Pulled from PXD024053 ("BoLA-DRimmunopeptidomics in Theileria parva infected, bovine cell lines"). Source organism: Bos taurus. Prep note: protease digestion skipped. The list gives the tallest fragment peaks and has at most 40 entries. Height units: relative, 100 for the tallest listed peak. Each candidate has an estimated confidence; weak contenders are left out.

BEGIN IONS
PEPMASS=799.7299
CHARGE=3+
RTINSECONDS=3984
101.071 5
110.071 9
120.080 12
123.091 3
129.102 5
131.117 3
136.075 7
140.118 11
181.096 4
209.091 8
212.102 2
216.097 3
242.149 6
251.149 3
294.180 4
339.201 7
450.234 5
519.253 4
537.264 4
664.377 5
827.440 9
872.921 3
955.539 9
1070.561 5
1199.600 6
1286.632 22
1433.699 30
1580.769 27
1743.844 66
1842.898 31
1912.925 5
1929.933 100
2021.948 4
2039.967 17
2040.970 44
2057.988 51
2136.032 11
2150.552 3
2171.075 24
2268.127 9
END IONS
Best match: EPIQSVYFFSEDKYYRVNL
Estimated probability: 99%
Molecular formula: C113H161N25O33; Monoisotopic mass: 2396.1689 Da; Error: -0.4 ppm; Explained intensity: 88%; Backbone bonds with an ion: 14 of 18; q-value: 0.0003; From protein: Vitronectin (VTN, Q3ZBS7); Taxon: Bos taurus; Precursor neutral mass: 2396.168 Da
Annotated peaks: 664.377 y5+ | 827.440 y6+ | 955.539 y7+ | 1070.561 y8+ | 1199.600 y9+ | 1286.632 y10+ | 1433.699 y11+ | 1580.769 y12+ | 1743.844 y13+ | 1842.898 y14+ | 1929.933 y15+ | 2057.988 y16+ | 2171.075 y17+ | 2268.127 y18+ | 1912.925 y15-NH3+ | 2039.967 y16-H2O+ | 2040.970 y16-NH3+ | 209.091 b2-H2O+ | 450.234 b4-H2O+ | 537.264 b5-H2O+ | 216.097 int QS | 242.149 int IQ | 339.201 int PIQ | 101.071 imm(Q) | 120.080 imm(F) | 136.075 imm(Y)